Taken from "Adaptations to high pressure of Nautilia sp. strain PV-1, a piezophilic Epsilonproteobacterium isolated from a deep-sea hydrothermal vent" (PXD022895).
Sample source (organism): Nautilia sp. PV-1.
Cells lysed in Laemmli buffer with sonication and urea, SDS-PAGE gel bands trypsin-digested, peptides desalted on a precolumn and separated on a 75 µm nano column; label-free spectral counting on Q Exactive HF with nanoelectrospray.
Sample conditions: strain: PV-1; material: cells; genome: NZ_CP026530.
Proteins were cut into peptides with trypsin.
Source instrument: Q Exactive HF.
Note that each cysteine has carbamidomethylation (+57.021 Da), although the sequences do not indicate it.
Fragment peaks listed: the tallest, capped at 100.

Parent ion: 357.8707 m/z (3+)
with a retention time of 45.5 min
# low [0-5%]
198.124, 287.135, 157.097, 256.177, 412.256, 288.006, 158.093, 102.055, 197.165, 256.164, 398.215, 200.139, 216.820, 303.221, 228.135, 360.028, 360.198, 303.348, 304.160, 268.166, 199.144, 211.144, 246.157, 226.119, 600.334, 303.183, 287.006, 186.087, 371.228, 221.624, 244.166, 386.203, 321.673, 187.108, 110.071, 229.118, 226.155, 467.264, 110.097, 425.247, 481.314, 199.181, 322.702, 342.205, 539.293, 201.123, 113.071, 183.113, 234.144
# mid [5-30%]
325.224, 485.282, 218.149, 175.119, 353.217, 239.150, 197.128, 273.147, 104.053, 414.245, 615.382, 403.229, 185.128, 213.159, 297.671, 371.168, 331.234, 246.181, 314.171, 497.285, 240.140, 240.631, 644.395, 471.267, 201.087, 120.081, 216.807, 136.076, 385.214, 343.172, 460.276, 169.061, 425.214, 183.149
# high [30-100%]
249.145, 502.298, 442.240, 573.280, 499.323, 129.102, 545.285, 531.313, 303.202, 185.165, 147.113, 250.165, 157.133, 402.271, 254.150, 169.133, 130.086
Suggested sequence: VREGMPVGVK, 99%
Modified residues: none | Elemental formula: C46H82N14O13S | Monoisotopic mass: 1070.5906 Da | Intensity explained: 46% | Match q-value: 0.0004 | Observed mass: 1070.590 Da | Stretches of unproven order: V1-R2, E3-G4
Peaks accounted for: 102.06 = immonium E, 104.05 = immonium M, 120.08 = b2-NH3++, 129.10 = y1-H2O, 130.09 = y1-NH3, 147.11 = y1, 221.62 = b4++, 239.15 = b2-NH3, 246.18 = y2, 250.17 = y5++, 254.15 = internal PVG, 256.16 = internal VGV, 256.18 = b2, 303.20 = y3, 343.17 = internal REG, 353.22 = internal PVGV, 402.27 = y4, 414.25 = a4, 425.21 = b4-NH3, 442.24 = b4, 499.32 = y5, 545.29 = a5, 573.28 = b5